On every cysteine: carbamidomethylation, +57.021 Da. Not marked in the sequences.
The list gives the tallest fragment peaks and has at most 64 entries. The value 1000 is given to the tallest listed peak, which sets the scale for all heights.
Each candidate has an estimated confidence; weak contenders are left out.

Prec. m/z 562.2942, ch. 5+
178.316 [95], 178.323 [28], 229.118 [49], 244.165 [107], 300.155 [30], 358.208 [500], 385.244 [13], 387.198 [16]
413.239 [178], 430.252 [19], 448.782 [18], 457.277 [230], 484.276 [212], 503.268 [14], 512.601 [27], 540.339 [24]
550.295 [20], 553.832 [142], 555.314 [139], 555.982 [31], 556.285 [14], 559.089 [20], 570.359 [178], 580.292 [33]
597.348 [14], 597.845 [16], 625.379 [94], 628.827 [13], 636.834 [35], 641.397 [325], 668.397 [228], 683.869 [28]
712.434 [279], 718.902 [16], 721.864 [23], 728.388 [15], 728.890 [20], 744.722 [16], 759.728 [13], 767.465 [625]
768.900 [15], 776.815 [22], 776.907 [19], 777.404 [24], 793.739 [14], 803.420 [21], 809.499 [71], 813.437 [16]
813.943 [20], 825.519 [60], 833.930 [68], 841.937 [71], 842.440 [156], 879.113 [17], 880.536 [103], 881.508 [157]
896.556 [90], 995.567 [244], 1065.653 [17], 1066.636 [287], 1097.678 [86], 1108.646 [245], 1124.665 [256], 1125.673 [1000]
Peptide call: RQQQIYAHLNPWITDGSIHAVTMK
Est. probability: 0.90
PTMs: none
Molecular formula: C125H195N37O35S
Monoisotopic mass: 2806.4337 Da
Intensity explained: 4%
Backbone bonds with an ion: 6 of 23
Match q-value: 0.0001
Stretches of unproven order: Q4-P11, T14-A20, V21-K24
Fragment annotation: 387.20 is y11+++ | 430.25 is c3 | 512.60 is b12+++ | 550.30 is b13+++ | 580.29 is y11++ | 628.83 is z12++ | 636.83 is y12++ | 683.87 is c11++ | 721.86 is z13++ | 776.91 is c12++ | 777.40 is b20+++ | 793.74 is z21+++ | 879.11 is z23+++
Likely interfering peptide: LDALAAIVNPK [z=2] - 229.12 is b2 | 244.17 is y2 | 300.16 is b3 | 358.21 is y3 | 413.24 is b4 | 457.28 is y4 | 484.28 is b5 | 555.31 is b6 | 570.36 is y5 | 641.40 is y6 | 668.40 is b7 | 712.43 is y7 | 767.47 is b8 | 825.52 is y8 | 881.51 is b9 | 896.56 is y9

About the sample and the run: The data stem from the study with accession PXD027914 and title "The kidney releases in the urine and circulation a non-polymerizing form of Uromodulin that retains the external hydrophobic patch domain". Recorded for this sample: organism: Homo sapiens; method: Orbitrap Fusion Lumos, trypsin digest, EThcD. Enzyme used for proteolysis: trypsin. Acquired with EThcD fragmentation.